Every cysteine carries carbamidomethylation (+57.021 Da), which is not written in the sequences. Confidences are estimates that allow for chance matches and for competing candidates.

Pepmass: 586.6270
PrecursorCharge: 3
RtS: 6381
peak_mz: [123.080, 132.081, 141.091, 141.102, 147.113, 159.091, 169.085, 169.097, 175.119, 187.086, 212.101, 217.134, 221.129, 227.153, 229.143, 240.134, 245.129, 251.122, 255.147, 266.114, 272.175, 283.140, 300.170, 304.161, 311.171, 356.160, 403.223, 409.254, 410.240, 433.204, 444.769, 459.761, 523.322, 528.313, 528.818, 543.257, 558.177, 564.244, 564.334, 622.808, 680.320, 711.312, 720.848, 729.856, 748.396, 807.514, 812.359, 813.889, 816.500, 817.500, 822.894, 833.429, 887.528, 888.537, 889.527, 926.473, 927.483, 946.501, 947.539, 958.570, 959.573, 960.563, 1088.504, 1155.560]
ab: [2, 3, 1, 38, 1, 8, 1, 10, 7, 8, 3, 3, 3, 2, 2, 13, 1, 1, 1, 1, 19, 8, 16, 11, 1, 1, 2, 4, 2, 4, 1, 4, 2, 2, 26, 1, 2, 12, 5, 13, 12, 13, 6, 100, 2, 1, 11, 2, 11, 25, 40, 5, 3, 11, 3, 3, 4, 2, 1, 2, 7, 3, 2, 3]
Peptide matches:
1. LWVDRYLTFMEER: 0.99
Modifications: none
Precursor error: -0.9 ppm
Share of listed intensity explained: 54%
Bonds covered: 12 of 12
Protein match: AT-rich interactive domain-containing protein 1B (ARID1B, Q8NFD5)
Protein positions: 1141-1153
Taxon: Homo sapiens
Fragment ions:
729.856 → y11 2+
822.894 → y12 2+
272.175 → a2
300.170 → b2
711.312 → y5
622.808 → y9 2+
680.320 → y10 2+
564.244 → y4
812.359 → y6
304.161 → y2
159.091 → immonium W
175.119 → y1
720.848 → y11-H2O 2+
833.429 → b6
433.204 → y3
1088.504 → y8
813.889 → y12-H2O 2+
356.160 → y5 2+

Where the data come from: The sample was taken from Homo sapiens. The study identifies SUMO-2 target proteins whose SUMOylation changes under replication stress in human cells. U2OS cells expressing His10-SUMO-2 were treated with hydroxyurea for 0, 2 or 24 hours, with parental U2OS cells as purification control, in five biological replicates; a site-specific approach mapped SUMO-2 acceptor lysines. Experimental condition: strain: U2OS; treatment: hydroxyurea; time: 2 h; extract: His10-SUMO-2 conjugate purification (denaturing). Digested with trypsin. Fragmentation | HCD.